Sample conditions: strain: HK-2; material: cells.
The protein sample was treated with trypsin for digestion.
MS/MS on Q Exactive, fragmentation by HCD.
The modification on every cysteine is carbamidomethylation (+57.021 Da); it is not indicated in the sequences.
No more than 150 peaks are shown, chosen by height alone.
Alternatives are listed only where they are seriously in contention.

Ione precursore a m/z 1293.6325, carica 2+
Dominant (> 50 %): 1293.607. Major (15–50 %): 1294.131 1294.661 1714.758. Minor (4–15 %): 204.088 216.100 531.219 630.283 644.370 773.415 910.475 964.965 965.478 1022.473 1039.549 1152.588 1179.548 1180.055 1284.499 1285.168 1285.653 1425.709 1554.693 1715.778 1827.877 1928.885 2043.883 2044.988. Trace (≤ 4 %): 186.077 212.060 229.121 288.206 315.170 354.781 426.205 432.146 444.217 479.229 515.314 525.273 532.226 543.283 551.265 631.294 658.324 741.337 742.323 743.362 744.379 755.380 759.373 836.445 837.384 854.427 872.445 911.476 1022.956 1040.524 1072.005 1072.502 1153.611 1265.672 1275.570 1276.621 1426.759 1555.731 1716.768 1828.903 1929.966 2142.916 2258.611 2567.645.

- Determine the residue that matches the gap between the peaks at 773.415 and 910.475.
  The gap comes to 137.060. The residue that fits is histidine (H), residue mass 137.059.

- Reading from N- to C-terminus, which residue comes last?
  Arginine, R.

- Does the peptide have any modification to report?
  The answer is no.

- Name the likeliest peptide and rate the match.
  {"EVSQVDTICECLLEHEEQVLR": "very high, 99%"}

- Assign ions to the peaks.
  - 288.206: y2
- 644.370: y5
- 773.415: y6
- 910.475: y7
- 1152.588: y9
- 1265.672: y10
- 1425.709: y11
- 1714.758: y13
- 1827.877: y14
- 1928.885: y15
- 964.965: y15++
- 1022.473: y16++
- 1072.005: y17++
- 1179.548: y19++
- 229.121: b2
- 444.217: b4
- 543.283: b5
- 872.445: b8
- 426.205: b4-H2O
- 525.273: b5-H2O
- 741.337: b7-H2O
- 742.323: b7-NH3
- 854.427: b8-H2O
- 1293.607: precursor++
- 911.476: y7 iso1
- 1072.502: y17++ iso1
- 1180.055: y19++ iso1

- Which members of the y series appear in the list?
  y2, y5, y6, y7, y9, y10, y11, y13, y14, y15, y16, y17 and y19.